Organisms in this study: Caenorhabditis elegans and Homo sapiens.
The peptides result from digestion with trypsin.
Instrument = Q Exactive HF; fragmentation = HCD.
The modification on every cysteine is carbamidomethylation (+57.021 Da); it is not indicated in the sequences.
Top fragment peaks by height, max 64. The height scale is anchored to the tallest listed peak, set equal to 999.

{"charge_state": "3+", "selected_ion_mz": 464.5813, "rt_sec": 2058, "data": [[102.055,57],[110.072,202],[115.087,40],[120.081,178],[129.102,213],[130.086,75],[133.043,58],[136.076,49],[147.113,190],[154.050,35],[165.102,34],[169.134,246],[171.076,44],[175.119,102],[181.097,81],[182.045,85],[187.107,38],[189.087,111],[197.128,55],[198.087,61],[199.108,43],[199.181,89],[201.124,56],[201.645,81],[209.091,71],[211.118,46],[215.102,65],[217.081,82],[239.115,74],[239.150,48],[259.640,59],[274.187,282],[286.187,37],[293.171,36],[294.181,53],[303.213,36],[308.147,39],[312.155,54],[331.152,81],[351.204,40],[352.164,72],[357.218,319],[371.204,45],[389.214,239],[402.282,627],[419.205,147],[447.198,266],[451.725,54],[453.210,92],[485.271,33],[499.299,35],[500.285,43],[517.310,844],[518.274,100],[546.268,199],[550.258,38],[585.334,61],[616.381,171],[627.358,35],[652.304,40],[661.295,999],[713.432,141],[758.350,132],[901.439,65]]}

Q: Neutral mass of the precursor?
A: Applying (m/z − 1.00728) × 3 yields 1390.722 Da.

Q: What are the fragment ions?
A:
  147.11 y1 +K
  303.21 y2 +R
  402.28 y3 +V
  201.65 y3^2
  517.31 y4 +D
  616.38 y5 +V
  713.43 y6 +P
  357.22 y6^2
  389.21 y10^3
  129.10 y1-H2O
  130.09 y1-NH3
  286.19 y2-NH3
  499.30 y4-H2O
  500.29 y4-NH3
  209.09 b2-H2O
  447.20 b4-H2O
  546.27 b5-H2O
  661.30 b6-H2O
  331.15 b6-H2O^2
  758.35 b7-H2O
  102.06 a1
  199.11 a2
  169.13 int(PV-CO)
  187.11 int(VD-CO)
  197.13 int(PV)
  211.12 int(TH-CO)
  215.10 int(VD)
  239.12 int(TH)
  312.16 int(VDP)
  352.16 int(HVD)
  371.20 int(DVR)
  453.21 int(THVD)
  550.26 int(PTHVD)
  110.07 immonium H

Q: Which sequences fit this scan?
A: {"EPTHVDPVDVRK": 0.99}